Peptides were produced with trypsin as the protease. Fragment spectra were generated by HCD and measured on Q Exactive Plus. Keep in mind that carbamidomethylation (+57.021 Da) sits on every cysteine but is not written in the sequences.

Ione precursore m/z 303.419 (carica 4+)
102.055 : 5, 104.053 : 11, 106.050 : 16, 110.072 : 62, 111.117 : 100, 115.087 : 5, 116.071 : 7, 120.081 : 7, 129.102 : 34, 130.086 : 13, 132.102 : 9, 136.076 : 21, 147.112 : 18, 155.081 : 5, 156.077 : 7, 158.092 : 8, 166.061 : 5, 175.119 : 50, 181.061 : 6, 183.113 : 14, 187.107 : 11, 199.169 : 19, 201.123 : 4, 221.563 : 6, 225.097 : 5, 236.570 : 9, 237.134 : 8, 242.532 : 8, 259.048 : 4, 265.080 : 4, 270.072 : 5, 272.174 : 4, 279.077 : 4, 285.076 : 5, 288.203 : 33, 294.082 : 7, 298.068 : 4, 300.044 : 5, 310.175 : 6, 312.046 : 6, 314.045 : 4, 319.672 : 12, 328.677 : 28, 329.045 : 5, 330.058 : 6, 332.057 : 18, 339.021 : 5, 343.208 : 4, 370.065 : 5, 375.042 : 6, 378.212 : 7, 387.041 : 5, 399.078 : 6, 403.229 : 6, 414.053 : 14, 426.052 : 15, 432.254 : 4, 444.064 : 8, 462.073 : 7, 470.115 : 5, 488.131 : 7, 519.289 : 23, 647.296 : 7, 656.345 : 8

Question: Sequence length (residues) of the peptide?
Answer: 10 residues in total.

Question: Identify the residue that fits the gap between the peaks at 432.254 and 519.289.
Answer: Spacing 87.035 -> serine (S), residue mass 87.032.

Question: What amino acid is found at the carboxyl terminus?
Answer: Arginine, symbol R.

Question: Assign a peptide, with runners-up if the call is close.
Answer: LQDVVHSEKR (high)

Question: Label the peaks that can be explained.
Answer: Imm-H 110.072, y1 175.119, y5(2+) 328.677, y4 519.289, y5-18(2+) 319.672, y1-17 158.092, y5 656.345, y6(2+) 378.212, Imm-E 102.055, y3 432.254